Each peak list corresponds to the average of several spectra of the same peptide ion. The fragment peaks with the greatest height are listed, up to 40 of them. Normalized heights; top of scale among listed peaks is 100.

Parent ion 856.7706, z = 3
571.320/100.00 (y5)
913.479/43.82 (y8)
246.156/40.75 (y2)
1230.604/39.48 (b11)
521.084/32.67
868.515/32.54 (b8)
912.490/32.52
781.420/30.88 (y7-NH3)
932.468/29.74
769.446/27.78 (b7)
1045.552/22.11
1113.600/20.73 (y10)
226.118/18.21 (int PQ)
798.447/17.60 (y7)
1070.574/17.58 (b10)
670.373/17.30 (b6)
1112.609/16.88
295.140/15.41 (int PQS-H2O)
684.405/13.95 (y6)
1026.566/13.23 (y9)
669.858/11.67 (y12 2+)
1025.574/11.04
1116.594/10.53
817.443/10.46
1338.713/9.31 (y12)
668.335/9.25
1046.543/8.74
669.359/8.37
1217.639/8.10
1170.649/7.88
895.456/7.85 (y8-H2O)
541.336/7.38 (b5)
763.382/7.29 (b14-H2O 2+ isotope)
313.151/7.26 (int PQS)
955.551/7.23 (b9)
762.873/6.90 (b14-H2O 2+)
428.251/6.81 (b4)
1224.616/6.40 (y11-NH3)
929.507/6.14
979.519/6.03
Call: KGEILEVVSDC(cam)PQSIN(deam)NIPLDAR
Reliability: very high, 98%
Mods: carbamidomethylation on C11 and deamidation on N16; Formula: C109H182N30O39S; Intensity explained: 71%; Bonds covered: 15 of 22

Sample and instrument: The sample under study is from Escherichia coli. Frag. method: HCD.